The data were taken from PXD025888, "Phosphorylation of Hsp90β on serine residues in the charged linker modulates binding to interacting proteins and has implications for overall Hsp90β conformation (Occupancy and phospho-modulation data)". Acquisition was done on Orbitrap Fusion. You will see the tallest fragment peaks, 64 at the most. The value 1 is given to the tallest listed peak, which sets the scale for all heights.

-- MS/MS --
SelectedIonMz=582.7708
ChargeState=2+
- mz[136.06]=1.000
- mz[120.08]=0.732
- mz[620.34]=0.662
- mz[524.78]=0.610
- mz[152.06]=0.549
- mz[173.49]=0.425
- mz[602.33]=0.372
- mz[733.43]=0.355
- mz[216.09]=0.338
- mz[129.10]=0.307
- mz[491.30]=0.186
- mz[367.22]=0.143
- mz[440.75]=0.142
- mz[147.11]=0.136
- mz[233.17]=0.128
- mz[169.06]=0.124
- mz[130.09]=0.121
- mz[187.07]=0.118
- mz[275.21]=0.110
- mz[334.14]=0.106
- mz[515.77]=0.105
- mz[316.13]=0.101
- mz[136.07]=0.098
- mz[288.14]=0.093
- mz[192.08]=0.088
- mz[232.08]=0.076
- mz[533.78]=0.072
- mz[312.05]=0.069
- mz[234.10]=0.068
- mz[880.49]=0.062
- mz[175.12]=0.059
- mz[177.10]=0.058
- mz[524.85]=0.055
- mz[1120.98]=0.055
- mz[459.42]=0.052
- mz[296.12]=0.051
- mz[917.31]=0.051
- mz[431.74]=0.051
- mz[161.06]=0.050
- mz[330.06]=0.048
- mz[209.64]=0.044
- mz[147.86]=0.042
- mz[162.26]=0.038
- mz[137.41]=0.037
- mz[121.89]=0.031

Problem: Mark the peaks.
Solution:
120.08 F immonium
129.10 y1-H2O+
130.09 y1-NH3+
147.11 y1+
169.06 b2-H2O+
187.07 b2+
275.21 y2+
316.13 b3-H2O+
334.14 b3+
367.22 y6-H3PO4++
440.75 y7-H3PO4++
491.30 y4-H3PO4+
533.78 precursor-H3PO4++
620.34 y5-H3PO4+
733.43 y6-H3PO4+
880.49 y7-H3PO4+

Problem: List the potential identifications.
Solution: EGFLES(ph)FKK
Estimated confidence: almost certain